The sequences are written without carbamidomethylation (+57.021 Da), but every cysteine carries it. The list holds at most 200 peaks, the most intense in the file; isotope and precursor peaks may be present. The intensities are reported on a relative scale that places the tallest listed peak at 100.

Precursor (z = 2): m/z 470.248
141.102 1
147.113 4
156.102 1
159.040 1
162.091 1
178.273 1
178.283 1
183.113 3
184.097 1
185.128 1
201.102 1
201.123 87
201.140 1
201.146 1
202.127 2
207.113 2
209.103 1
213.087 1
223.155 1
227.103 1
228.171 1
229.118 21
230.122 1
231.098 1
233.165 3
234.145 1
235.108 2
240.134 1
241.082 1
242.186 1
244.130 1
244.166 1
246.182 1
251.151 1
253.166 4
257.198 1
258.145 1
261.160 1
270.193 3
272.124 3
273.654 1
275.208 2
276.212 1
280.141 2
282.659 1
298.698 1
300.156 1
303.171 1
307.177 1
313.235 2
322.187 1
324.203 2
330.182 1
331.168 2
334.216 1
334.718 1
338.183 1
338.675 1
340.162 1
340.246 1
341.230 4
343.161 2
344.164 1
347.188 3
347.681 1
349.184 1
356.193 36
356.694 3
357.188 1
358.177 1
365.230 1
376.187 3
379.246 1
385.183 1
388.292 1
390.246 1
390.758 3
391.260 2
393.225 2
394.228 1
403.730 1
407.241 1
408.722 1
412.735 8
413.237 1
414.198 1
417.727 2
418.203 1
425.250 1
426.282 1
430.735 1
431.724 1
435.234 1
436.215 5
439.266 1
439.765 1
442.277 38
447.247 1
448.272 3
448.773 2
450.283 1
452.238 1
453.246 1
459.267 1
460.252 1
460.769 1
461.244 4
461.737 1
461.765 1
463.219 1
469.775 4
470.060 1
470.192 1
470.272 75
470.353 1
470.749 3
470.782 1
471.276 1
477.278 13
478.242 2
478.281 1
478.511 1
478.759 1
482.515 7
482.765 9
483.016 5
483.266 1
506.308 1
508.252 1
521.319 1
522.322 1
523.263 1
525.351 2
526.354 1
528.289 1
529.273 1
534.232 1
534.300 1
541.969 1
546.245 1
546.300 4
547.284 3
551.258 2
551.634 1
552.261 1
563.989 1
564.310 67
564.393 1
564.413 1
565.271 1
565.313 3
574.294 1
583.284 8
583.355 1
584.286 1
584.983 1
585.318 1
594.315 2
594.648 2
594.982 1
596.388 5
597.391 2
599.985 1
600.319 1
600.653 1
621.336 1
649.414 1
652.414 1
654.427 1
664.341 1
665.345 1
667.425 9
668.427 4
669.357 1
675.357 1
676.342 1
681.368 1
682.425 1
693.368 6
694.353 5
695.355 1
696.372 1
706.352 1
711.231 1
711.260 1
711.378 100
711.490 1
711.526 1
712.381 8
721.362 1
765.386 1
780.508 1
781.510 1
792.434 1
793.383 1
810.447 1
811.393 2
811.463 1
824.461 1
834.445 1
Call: DLFSSRSK (99%)
Chemical formula: C40H66N12O14; Backbone bonds with an ion: 7 of 7; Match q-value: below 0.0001; Taxon: Homo sapiens
Fragment ions:
| m/z | ion |
|---|---|
| 147.113 | y1 |
| 234.145 | y2 |
| 390.246 | y3 |
| 477.278 | y4 |
| 564.310 | y5 |
| 282.659 | y5^2 |
| 711.378 | y6 |
| 356.193 | y6^2 |
| 824.461 | y7 |
| 412.735 | y7^2 |
| 229.118 | b2 |
| 376.187 | b3 |
| 463.219 | b4 |
| 706.352 | b6 |
| 793.383 | b7 |
| 459.267 | y4-H2O |
| 460.252 | y4-NH3 |
| 546.300 | y5-H2O |
| 547.284 | y5-NH3 |
| 273.654 | y5-H2O^2 |
| 693.368 | y6-H2O |
| 694.353 | y6-NH3 |
| 347.188 | y6-H2O^2 |
| 347.681 | y6-NH3^2 |
| 403.730 | y7-H2O^2 |
| 358.177 | b3-H2O |
| 201.123 | a2 |
| 765.386 | a7 |
| 461.244 | prec-H2O^2 |
| 461.737 | prec-NH3^2 |
| 207.113 | internal-FS-CO |
| 233.165 | internal-LF-CO |
| 235.108 | internal-FS |
| 261.160 | internal-LF |
| 418.203 | internal-SSRS |
| 478.242 | internal-FSSR |
| 202.127 | a2 isotope |
| 230.122 | b2 isotope |
| 356.694 | y6^2 isotope |
| 413.237 | y7^2 isotope |
| 478.281 | y4 isotope |
| 695.355 | y6-NH3 isotope |
| 712.381 | y6 isotope |

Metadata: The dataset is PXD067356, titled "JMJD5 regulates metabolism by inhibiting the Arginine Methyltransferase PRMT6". The study's record names Homo sapiens and Mus musculus. Sample conditions: genotype: JMJD5 catalytically dead mutant. Protease: trypsin. Acquisition: HCD on Orbitrap Fusion Lumos.